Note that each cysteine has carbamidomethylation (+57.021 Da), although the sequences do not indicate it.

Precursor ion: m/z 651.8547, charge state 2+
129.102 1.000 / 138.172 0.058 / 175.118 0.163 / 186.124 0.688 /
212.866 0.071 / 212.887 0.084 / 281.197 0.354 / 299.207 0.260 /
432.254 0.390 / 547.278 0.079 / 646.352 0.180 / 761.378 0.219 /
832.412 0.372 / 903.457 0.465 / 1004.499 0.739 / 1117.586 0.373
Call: GKLTAADVDGTVR
Assignment confidence: very high
Modified residues: none; Molecular formula: C54H95N17O20; Precursor neutral mass: 1301.695 Da; Order taken from the database: G1-K2, G10-V12
Peaks accounted for: y1 = 175.12, y4 = 432.25, y5 = 547.28, y6 = 646.35, y7 = 761.38, y8 = 832.41, y9 = 903.46, y10 = 1004.50, y11 = 1117.59, b2 = 186.12, b3 = 299.21, b3-H2O = 281.20

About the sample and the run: The sample was taken from Microbacterium sp. Recorded for this sample: strain: HG3. Proteins were cut into peptides with trypsin. Which instrument? Q Exactive HF.